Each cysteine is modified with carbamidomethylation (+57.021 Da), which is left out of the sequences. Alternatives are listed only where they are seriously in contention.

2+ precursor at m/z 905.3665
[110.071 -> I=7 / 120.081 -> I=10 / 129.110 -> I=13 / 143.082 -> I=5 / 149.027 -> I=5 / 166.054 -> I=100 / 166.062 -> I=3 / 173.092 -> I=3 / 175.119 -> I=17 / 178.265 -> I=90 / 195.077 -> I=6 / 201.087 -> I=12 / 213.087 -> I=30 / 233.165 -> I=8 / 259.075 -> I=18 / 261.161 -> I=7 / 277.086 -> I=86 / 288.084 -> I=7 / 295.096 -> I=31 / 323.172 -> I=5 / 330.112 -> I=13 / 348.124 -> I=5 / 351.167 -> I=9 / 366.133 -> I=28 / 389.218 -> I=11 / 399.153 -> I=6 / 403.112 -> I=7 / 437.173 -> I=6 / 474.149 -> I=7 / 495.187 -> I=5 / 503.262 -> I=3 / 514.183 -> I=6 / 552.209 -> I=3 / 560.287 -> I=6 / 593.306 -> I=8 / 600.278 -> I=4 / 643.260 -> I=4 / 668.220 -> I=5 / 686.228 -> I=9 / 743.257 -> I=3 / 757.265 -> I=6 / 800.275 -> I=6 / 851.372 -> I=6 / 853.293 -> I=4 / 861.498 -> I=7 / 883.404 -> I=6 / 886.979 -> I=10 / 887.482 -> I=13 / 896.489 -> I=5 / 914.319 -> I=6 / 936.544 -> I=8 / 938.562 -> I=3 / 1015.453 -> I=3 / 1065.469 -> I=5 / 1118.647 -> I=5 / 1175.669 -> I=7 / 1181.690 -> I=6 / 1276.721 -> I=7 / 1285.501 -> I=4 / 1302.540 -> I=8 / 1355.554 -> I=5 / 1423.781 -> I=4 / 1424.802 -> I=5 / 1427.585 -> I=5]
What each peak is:
166.054 y1
277.086 y2-H2O
295.096 y2
213.087 internal PD
366.133 y3
201.087 internal AE
389.218 b3
120.081 immonium F
233.165 a2
1302.540 b13
288.084 internal DDG
261.161 b2
403.112 internal DDGD
437.173 y4
883.404 b9-NH3
560.287 b5
399.153 internal PDAD
514.183 internal PDADD
348.124 y3-H2O
1427.585 b15-NH3
1355.554 b14-H2O
143.082 internal AA
600.278 b6-NH3
1285.501 b13-NH3
173.092 internal AE-CO
1015.453 b10
503.262 b4
Potential peptides:
* FLQNGGPDADDGDAAAEM(ox) 99%
Modified residues: oxidation on M18
Formula: C73H108N20O32S
Calculated monoisotopic mass: 1808.7159 Da
Error: +1.4 ppm
Intensity explained: 54%
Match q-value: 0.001
Neutral mass: 1808.718 Da
Order not fixed by the main ion series: F1-L2, G6-D10, D11-D13

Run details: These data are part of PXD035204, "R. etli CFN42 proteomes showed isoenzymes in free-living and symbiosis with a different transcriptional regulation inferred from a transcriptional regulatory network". The sample originates from Rhizobium etli CFN 42. Experimental condition: strain: CFN42; material: free-living cells; setting: free-living culture; time: 6 h growth; medium: minimal medium with ammonium chloride and succinate. enzyme=trypsin. Setup: LTQ, HCD.